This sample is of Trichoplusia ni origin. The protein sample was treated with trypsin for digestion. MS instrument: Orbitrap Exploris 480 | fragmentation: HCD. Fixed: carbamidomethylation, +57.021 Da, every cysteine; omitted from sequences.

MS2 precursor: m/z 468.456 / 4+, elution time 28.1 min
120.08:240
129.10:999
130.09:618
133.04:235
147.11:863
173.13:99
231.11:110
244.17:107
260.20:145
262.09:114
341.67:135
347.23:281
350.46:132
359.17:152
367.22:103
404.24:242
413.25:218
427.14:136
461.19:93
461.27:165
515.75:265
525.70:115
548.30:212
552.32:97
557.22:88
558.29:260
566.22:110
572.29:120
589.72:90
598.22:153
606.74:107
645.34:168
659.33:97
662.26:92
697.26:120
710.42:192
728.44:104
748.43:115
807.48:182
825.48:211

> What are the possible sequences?
- CEHCGM[Oxidation]RFTQSNSLK - very high, 99%

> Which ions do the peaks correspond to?
y1-H2O = 129.10; y1 = 147.11; y1-NH3 = 130.09; y3 = 347.23; immonium F = 120.08; a1 = 133.04; y5 = 548.30; y4 = 461.27; b9 2+ = 598.22; y2 = 260.20; b3 = 427.14; b11-NH3 2+ = 697.26; a2 = 262.09; y6-NH3 = 659.33; b10 2+ = 662.26